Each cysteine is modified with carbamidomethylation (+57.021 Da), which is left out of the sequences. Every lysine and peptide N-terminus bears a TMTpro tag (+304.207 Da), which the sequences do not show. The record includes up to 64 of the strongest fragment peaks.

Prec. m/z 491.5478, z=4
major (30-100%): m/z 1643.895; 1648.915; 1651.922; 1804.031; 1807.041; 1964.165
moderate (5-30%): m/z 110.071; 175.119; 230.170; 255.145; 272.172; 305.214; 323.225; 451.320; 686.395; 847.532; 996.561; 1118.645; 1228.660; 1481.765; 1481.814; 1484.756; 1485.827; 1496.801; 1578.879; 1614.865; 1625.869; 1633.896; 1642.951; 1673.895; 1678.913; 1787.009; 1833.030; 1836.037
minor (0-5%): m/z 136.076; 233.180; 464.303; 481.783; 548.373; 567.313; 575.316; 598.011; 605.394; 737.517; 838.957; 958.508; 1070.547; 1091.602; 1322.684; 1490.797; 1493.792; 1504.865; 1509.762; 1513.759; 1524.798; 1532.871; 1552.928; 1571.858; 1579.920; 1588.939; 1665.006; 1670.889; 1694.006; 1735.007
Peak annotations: y_1 +R at 175.119 | y_5 at 575.316 | b_1 +K at 737.517 | b_9 at 1588.939 | intact tag at 305.214
Plausible peptides:
1. KRPGNQVAEVTR, probability 90%
Modifications: only the fixed ones
Formula: C72[13C]14H149N23[15N]4O24
Calculated monoisotopic mass: 1962.1620 Da
Share of listed intensity explained: 3%
Cleavages seen: 4 of 11
Neutral mass: 1962.162 Da

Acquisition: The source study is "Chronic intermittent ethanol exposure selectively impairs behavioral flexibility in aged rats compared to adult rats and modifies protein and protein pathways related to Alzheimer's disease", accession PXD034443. The specimen is from Rattus norvegicus. Sample conditions: material: hippocampus; time: aged (70 weeks old at start); tmt mix: ethanol gavage and water gavage rats; fraction: 11. Digested with trypsin. MS instrument: Q Exactive HF.